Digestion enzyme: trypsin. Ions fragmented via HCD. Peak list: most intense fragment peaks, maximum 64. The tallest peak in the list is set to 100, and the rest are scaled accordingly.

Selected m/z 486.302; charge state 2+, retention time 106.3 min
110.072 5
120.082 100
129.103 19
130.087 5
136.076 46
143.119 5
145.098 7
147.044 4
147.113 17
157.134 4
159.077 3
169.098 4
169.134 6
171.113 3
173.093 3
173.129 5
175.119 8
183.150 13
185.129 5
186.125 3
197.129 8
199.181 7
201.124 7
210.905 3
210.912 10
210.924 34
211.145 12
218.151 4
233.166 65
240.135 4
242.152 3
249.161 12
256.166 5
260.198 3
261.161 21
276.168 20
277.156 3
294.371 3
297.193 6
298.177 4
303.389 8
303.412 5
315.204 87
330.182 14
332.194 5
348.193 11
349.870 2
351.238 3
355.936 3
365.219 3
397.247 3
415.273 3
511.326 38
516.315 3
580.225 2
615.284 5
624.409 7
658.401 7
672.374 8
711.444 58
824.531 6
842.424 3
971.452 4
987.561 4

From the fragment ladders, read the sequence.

Precursor m/z 486.302, charge 2+, neutral mass 970.589 Da.

y fragments, read from the C-terminus, starting with one water and one proton (19.018):
y1 147.113: +128.095 = K
y2 218.151: +71.038 = A
y3 315.204: +97.053 = P
y5 511.326: +196.122 = a gap that may be P + V (this step gives no order)
y6 624.409: +113.083 = L/I
y7 711.444: +87.035 = S
y8 824.531: +113.087 = L/I
Delta (MH+ - last y): 147.07 = F

Series: b; read from: N-terminus; start: a proton (1.007):
b2 261.161: +260.154 = a gap that may be F + L/I (this step gives no order)
b3 348.193: +87.032 = S

What the steps support is FLSL[196.122 Da]PAK; they leave the rest open. I and L are not distinguished.

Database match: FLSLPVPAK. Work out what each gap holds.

Gap 196.122 -> PV (196.121)
Peptide mass: 970.585 Da (calculated).

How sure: very strong
Identified fragments: 120.082 immonium F | 129.103 y1-H2O | 130.087 y1-NH3 | 147.113 y1 | 169.098 int. PA | 169.134 int. PV-CO | 183.150 int. LP-CO | 197.129 int. PV | 201.124 y2-NH3 | 211.145 int. LP | 218.151 y2 | 233.166 a2 | 256.166 y5²⁺ | 261.161 b2 | 297.193 y3-H2O | 298.177 y3-NH3 | 315.204 y3 | 330.182 b3-H2O | 348.193 b3 | 365.219 int. PVPA | 397.247 y4-NH3 | 511.326 y5 | 624.409 y6 | 711.444 y7 | 824.531 y8